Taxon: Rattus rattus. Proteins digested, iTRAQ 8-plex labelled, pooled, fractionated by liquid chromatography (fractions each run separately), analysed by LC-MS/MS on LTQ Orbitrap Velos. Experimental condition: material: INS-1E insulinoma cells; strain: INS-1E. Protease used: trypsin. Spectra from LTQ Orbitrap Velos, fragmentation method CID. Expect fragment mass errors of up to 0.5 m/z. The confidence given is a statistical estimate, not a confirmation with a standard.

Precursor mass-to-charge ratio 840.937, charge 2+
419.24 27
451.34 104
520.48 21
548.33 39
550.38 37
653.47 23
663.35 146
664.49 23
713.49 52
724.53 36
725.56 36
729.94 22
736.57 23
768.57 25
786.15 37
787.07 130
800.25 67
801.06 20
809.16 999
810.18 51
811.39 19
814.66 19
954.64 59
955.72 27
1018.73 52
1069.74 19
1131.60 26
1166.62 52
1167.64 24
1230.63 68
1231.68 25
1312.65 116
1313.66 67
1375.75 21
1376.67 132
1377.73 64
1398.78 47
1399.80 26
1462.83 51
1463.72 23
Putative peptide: [+304.2054]-NEDM[+15.9949]SAYVK[+304.2054]
Posterior probability: 99%
Calculated monoisotopic mass: 1679.8650 Da; Backbone bonds with an ion: 6 of 8; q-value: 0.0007; Measured neutral mass: 1679.859 Da; Order not shown by the fragments: M4-A6
Ions assigned:
419.24 27 b1
451.34 104 y1
520.48 21 a2
548.33 39 b2
550.38 37 y2
653.47 23 ?
663.35 146 b3
664.49 23 b3 iso1
713.49 52 y3
724.53 36 ?
725.56 36 ?
729.94 22 ?
736.57 23 ?
768.57 25 ?
786.15 37 ?
787.07 130 ?
800.25 67 ?
801.06 20 ?
809.16 999 ?
810.18 51 ?
811.39 19 ?
814.66 19 ?
954.64 59 ?
955.72 27 ?
1018.73 52 ?
1069.74 19 ?
1131.60 26 b7
1166.62 52 ?
1167.64 24 ?
1230.63 68 b8
1231.68 25 b8 iso1
1312.65 116 ?
1313.66 67 ?
1375.75 21 ?
1376.67 132 ?
1377.73 64 ?
1398.78 47 ?
1399.80 26 ?
1462.83 51 ?
1463.72 23 ?